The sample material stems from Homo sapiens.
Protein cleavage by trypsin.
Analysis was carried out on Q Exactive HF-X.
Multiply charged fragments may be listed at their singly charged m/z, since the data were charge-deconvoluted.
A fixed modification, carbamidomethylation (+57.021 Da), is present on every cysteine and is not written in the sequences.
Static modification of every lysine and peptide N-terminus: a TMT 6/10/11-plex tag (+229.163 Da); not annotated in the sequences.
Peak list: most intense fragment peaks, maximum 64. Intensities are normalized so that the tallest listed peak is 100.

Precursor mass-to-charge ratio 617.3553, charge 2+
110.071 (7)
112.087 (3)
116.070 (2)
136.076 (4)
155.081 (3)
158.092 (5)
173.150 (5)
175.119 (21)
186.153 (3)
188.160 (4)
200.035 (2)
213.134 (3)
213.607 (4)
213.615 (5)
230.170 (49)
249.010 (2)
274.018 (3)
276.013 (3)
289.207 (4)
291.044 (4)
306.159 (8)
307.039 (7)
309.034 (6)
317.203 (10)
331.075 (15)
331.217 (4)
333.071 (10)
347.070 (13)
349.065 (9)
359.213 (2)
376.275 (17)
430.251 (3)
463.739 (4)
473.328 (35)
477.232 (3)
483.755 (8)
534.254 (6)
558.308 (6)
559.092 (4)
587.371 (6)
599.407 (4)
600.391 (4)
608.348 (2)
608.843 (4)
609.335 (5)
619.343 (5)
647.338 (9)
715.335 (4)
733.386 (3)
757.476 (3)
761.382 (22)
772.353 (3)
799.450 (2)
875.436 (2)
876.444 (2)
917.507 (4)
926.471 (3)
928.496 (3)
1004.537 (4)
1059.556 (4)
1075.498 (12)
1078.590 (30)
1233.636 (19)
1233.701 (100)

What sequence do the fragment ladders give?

Charge 2+ and m/z 617.3553 put the neutral mass of the precursor at 1232.696 Da.

y series, C-terminal residue first, counted from water plus a proton (19.018):
y1 376.275: +357.257 = K(+229.16)
y2 473.328: +97.053 = P
y3 587.371: +114.043 = N
y5 757.476: +170.105 = possibly A + V, or G + L/I
y6 917.507: +160.031 = C(+57.02)
Beyond the last y ion, up to the whole peptide (MH+): 316.20 = S with the terminal +229.16

b series, N-terminal end first, starting from the mass of a proton (1.007):
b1 317.203: +316.196 = S with the terminal +229.16
b2 477.232: +160.029 = C(+57.02)
b3 534.254: +57.022 = G
b4 647.338: +113.084 = L/I
b5 761.382: +114.044 = N
Whole peptide (MH+, less water) minus the last b ion: 454.31 = possibly K(+229.16) + P

The peptide in the match is SCGLNPK, at 1232.695 Da by calculation. The mass differences alone cannot distinguish L from I.

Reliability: secure
Peak labels: {"230.170": "tag ion", "289.207": "a1", "317.203": "b1", "376.275": "y1", "473.328": "y2", "477.232": "b2", "534.254": "b3", "587.371": "y3", "608.348": "p-H2O++", "608.843": "p-NH3++", "619.343": "a4", "647.338": "b4", "733.386": "a5", "757.476": "y5", "761.382": "b5", "917.507": "y6", "1233.701": "p"}